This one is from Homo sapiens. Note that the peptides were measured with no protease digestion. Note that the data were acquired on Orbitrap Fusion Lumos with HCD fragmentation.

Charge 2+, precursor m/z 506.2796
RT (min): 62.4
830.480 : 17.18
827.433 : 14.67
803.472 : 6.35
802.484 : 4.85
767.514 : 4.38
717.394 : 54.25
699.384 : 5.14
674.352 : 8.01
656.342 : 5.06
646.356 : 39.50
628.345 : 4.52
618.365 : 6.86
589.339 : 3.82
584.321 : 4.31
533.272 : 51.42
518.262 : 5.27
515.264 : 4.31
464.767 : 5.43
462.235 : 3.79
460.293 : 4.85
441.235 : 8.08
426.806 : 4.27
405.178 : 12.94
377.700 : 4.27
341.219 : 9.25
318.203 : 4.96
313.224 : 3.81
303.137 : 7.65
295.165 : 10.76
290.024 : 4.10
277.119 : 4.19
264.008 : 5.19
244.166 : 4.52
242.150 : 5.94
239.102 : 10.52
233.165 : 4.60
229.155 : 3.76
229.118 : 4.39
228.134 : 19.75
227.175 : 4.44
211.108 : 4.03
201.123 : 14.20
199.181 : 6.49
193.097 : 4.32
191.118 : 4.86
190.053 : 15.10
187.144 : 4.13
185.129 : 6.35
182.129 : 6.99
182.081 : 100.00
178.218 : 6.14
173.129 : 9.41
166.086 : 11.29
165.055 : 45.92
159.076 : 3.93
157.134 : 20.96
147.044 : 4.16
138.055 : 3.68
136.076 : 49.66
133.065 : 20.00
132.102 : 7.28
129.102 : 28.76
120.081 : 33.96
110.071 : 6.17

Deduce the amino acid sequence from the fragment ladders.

Charge 2+ and m/z 506.2796 put the neutral mass of the precursor at 1010.545 Da.

Beginning at water plus a proton (19.018), read the y ions from the C-terminus:
y1 182.081: +163.063 = Y
y2 295.165: +113.084 = L/I
y(n) 827.433: +532.268 = a stretch that the mass alone does not identify
What is left from the last y ion to MH+: 184.12 = a gap that could be A + L/I

b ions read from the N-terminal end; the starting point is a proton (1.007):
b2 185.129: +184.122 = a gap that could be A + L/I
b3 313.224: +128.095 = K
b4 460.293: +147.069 = F
b5 589.339: +129.046 = E
b6 646.356: +57.017 = G
b7 717.394: +71.038 = A
b8 830.480: +113.086 = L/I
Going from the last b ion to the whole peptide (MH+ minus water): 163.06 = Y

These singly charged ions give only part of the sequence: {184.122}KFEGALY. Leu and Ile weigh the same, so both are written L.

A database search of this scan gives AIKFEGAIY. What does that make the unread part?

184.122 Da is AI, whose residues add up to 184.121.
The peptide's calculated mass is 1010.544 Da.

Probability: 0.99
Peak assignments: 182.081 [y1] | 295.165 [y2] | 827.433 [y7] | 185.129 [b2] | 313.224 [b3] | 460.293 [b4] | 589.339 [b5] | 646.356 [b6] | 717.394 [b7] | 830.480 [b8] | 628.345 [b6-H2O] | 699.384 [b7-H2O] | 157.134 [a2] | 618.365 [a6] | 802.484 [a8] | 242.150 [internal GAI] | 277.119 [internal FE] | 405.178 [internal FEGA] | 462.235 [internal KFEG] | 120.081 [imm(F)] | 136.076 [imm(Y)]